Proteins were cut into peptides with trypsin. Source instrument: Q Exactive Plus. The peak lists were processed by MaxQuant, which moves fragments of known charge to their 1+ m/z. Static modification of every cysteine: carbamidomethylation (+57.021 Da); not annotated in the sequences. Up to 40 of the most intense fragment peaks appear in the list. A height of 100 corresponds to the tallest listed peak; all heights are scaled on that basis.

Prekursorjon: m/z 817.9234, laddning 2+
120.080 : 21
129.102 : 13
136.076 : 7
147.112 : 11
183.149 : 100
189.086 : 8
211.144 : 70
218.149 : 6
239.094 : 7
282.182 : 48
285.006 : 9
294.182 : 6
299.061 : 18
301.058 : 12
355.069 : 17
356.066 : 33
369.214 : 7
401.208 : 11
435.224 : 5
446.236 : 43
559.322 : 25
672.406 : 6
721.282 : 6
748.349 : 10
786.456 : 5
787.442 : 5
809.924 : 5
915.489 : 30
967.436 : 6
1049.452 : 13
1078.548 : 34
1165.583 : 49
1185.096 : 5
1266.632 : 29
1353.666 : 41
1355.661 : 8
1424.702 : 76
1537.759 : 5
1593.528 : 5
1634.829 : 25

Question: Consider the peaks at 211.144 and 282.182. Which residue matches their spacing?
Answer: The separation is 71.038, consistent with alanine (A) at residue mass 71.037.

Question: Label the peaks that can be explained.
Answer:
m/z 147.11: y1 +K
m/z 218.15: y2 +A
m/z 446.24: y5 +GGN
m/z 559.32: y6 +L
m/z 672.41: y7 +I
m/z 786.46: y8 +N
m/z 915.49: y9 +E
m/z 1078.55: y10 +Y
m/z 1165.58: y11 +S
m/z 1266.63: y12 +T
m/z 1353.67: y13 +S
m/z 1424.70: y14 +A
m/z 211.14: b2 +PL
m/z 282.18: b3 +A
m/z 369.21: b4 +S
m/z 129.10: y1-H2O
m/z 183.15: a2
m/z 1634.83: precursor
m/z 189.09: ST internal
m/z 136.08: imm Y

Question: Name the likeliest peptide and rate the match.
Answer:
- PLASTSYENILGGNAK	0.99